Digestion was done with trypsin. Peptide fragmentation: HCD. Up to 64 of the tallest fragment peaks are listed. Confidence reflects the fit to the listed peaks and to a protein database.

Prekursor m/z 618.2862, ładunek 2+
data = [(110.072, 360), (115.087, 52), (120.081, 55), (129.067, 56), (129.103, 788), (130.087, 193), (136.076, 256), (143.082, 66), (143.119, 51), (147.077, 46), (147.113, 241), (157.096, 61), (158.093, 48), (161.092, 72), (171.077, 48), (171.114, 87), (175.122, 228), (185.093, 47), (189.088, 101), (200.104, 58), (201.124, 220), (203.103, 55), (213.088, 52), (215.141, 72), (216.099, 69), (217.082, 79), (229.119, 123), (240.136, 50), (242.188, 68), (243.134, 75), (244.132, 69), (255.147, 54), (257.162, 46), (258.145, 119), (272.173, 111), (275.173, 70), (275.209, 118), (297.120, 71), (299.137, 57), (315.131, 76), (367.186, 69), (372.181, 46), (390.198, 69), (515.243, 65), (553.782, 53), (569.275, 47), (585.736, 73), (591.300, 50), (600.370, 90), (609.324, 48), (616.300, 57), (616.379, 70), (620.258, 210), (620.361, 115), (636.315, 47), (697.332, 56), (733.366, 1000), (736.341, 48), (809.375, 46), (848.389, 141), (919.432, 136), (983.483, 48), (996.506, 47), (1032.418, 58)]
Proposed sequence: TSQADPSYNPR 99%
Modified residues: none
Elemental formula: C51H78N16O20
Calculated mass: 1234.5578 Da
Mass error: +0.0 ppm
Matched intensity: 35%
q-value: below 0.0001
Labelled peaks: 175.122 is y1, 272.173 is y2, 636.315 is y5, 733.366 is y6, 367.186 is y6^2, 848.389 is y7, 919.432 is y8, 189.088 is b2, 158.093 is y1-NH3, 255.147 is y2-NH3, 515.243 is y9-H2O^2, 171.077 is b2-H2O, 299.137 is b3-H2O, 161.092 is a2, 315.131 is QAD internal, 136.076 is Imm-Y